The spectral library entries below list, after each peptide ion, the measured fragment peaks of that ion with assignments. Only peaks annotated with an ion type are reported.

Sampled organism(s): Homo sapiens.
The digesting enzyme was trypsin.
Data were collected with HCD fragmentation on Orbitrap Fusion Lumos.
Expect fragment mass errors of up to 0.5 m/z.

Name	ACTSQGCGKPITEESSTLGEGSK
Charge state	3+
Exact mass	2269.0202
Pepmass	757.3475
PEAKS
{129.1, 37} <y1-H2O>
{147.1, 22} <y1>
{258.1, 15} <b3-H2O>
{276.2, 17} <b3>
{291.2, 16} <y3>
{345.1, 22} <b4-H2O>
{477.2, 31} <y5>
{636.9, 15} <y19 3+>
{639.2, 14} <b13 2+>
{691.6, 24} <y7>
{778.4, 19} <y8>
{810.5, 18} <y16 2+>
{862.1, 16} <y17 2+>
{865.3, 38} <y9>
{866.3, 19} <y9 iso1>
{881.6, 17} <y18-H2O 2+>
{890.6, 100} <y18 2+>
{994.4, 18} <y10>
{998.2, 44} <y20 2+>
{1100.4, 15} <y22 2+>
{1224.5, 19} <y12>
{1225.5, 17} <y12 iso1>
{1434.5, 20} <y14>
{1435.6, 21} <y14 iso1>
$$$$
Est. probability: 99%